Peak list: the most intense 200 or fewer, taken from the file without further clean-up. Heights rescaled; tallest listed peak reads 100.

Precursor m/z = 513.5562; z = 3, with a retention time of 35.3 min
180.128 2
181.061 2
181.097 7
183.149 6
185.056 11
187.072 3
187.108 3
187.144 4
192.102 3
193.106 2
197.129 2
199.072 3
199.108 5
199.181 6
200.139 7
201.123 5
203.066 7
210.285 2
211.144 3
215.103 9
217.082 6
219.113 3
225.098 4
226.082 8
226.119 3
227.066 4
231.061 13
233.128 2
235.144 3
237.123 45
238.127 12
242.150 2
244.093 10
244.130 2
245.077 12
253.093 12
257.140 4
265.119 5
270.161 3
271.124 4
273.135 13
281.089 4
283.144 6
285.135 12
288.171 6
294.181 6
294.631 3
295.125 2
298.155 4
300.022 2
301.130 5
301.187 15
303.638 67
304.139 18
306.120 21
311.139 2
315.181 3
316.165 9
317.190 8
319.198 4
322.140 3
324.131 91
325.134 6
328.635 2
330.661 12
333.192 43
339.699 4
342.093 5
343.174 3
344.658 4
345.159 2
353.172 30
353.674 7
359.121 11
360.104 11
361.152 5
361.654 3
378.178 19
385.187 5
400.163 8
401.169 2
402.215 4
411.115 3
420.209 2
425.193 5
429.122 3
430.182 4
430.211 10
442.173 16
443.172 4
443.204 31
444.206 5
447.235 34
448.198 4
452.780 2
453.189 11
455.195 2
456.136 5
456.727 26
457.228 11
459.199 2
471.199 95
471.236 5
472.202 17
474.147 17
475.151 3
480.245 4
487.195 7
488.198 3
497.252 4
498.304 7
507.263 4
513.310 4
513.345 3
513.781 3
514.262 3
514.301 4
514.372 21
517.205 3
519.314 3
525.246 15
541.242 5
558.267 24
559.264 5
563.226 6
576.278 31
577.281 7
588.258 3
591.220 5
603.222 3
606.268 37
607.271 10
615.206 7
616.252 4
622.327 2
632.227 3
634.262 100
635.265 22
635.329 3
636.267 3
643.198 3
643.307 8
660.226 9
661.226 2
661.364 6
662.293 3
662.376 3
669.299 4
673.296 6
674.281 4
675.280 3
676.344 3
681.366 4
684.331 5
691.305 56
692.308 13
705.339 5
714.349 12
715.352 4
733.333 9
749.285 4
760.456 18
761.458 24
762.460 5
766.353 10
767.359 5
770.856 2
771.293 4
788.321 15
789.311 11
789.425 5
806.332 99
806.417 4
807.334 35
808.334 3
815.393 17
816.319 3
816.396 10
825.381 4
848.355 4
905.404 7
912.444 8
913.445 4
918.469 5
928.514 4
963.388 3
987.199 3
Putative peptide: ADHFYVDDENWK
Est. probability: 0.99
PTMs: none
Formula: C70H91N17O23
Theoretical neutral mass: 1537.6474 Da
Mass error: -0.4 ppm
Backbone bonds with an ion: 9 of 11
From protein: Adenylylsulfate reductase, alpha subunit (apsA, Q8KE27)
Taxon: Chlorobaculum tepidum
Order not shown by the fragments: A1-D2, W11-K12
Marked peaks: y2+ (333.192), y3+ (447.235), y4+ (576.278), y5+ (691.305), y6+ (806.332), y7+ (905.404), b2+ (187.072), b3+ (324.131), b4+ (471.199), b5+ (634.262), b6+ (733.333), b7+ (848.355), b8+ (963.388), y2-H2O+ (315.181), y2-NH3+ (316.165), y3-NH3+ (430.211), y4-H2O+ (558.267), y5-H2O+ (673.296), y5-NH3+ (674.281), y6-H2O+ (788.321), y6-NH3+ (789.311), b3-H2O+ (306.120), b4-H2O+ (453.189), b5-H2O+ (616.252), a4+ (443.204), a5+ (606.268), a6+ (705.339), internal VD-CO (187.108), internal DD-CO (203.066), internal VD (215.103), internal DE-CO (217.082), internal DH-CO (225.098), internal EN-H2O (226.082), internal DE-H2O (227.066), internal DD (231.061), internal EN (244.093), internal DE (245.077), internal DH (253.093), internal HF-CO (257.140), internal NW-CO (273.135), internal FY-CO (283.144), internal HF (285.135), internal NW (301.130), internal FY (311.139), internal DDE-H2O (342.093), internal DEN (359.121), internal DDE (360.104), internal DHF (400.163), internal HFY (448.198), internal DDEN (474.147), internal DHFY (563.226), b3+ isotope (325.134), internal DHF isotope (401.169), a4+ isotope (444.206), b4+ isotope (472.202), internal DDEN isotope (475.151), y4+ isotope (577.281), a5+ isotope (607.271), b5+ isotope (635.265), b5+ 2nd isotope (636.267), y5-NH3+ isotope (675.280), y5+ isotope (692.308), y6+ isotope (807.334), y6+ 2nd isotope (808.334)
Probable co-eluting peptide: LPTAYGEFK (2+), giving b2+ (211.144), y2+ (294.181), y4+ (480.245), y5+ (643.307), y6+ (714.349), y7+ (815.393), y8+ (912.444)

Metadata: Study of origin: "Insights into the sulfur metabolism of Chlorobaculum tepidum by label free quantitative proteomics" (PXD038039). Sample organism: Chlorobaculum tepidum TLS. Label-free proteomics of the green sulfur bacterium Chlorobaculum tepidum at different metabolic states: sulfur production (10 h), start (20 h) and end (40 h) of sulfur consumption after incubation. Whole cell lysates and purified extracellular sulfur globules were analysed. Sample details: material: extracellular sulfur globules; time: 20 hours post incubation. The peptides result from digestion with trypsin. Precursor fragmentation: HCD.